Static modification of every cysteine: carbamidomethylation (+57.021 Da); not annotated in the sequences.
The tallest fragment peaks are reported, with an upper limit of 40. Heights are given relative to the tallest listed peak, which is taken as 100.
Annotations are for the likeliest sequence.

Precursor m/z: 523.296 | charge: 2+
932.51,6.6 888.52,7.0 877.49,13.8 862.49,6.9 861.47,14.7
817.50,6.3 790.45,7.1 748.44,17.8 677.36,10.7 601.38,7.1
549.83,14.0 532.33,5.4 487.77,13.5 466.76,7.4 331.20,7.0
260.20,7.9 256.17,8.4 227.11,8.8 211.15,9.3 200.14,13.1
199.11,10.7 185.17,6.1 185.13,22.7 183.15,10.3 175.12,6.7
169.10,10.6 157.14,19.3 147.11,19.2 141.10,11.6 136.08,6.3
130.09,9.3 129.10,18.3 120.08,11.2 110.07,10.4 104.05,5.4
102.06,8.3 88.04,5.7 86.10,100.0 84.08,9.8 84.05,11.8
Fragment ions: 175.12 y1 +R | 601.38 y5 | 748.44 y6 +F | 877.49 y7 +E | 487.77 y8^2+ +P | 169.10 b2 +AP | 141.10 a2 | 84.05 E-H2O immonium | 86.10 L/I immonium | 102.06 E immonium | 120.08 F immonium
Proposed sequence: APEFELLAR - 99%
Modifications: none; Formula: C48H76N12O14; Bonds covered: 5 of 8; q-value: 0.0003; Stretches of unproven order: E5-A8

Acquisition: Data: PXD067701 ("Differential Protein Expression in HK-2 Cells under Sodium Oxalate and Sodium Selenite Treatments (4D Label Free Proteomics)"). Sample origin: Homo sapiens. The sample: strain: HK-2; material: cells; treatment: sodium oxalate. For digestion, trypsin was used. Fragmentation was carried out by HCD, with Q Exactive as the instrument.